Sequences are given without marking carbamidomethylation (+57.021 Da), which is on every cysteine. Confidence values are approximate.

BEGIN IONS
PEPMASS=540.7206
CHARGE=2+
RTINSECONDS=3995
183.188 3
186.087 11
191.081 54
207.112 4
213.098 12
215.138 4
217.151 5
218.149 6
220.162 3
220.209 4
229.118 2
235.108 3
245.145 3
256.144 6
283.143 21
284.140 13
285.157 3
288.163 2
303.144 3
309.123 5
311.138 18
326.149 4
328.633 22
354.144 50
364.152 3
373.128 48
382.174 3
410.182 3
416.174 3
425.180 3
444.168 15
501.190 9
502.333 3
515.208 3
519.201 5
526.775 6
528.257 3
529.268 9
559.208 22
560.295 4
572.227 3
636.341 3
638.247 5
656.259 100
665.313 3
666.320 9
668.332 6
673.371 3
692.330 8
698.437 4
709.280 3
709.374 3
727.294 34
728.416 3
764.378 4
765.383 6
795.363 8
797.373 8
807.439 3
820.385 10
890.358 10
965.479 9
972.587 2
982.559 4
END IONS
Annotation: 213.10 (y2+), 373.13 (y3+), 559.21 (y4+), 656.26 (y5+), 328.63 (y5++), 727.29 (y6+), 364.15 (y6++), 890.36 (y7+), 191.08 (b1+), 354.14 (b2+), 425.18 (b3+), 326.15 (a2+), 207.11 (int(YA-CO)), 235.11 (int(YA)), 256.14 (int(PW-CO)), 284.14 (int(PW)), 444.17 (int(PWC)), 501.19 (int(PWCG)), 515.21 (int(APWC))
Suggested sequence: [+43.0058]-FYAPWCGH
Estimated probability: 99%
Modified residues: carbamylation on the N-terminus
Molecular formula: C51H61N13O12S
Monoisotopic mass: 1079.4283 Da
Precursor error: -1.6 ppm
Cleavages seen: 6 of 7

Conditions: The material is from Homo sapiens. Sample conditions: strain: BT-474; material: cultured breast cancer cells; extract: full proteome, hydrophilic strong anion exchange fractionation; fraction: 24. Fragmentation | HCD.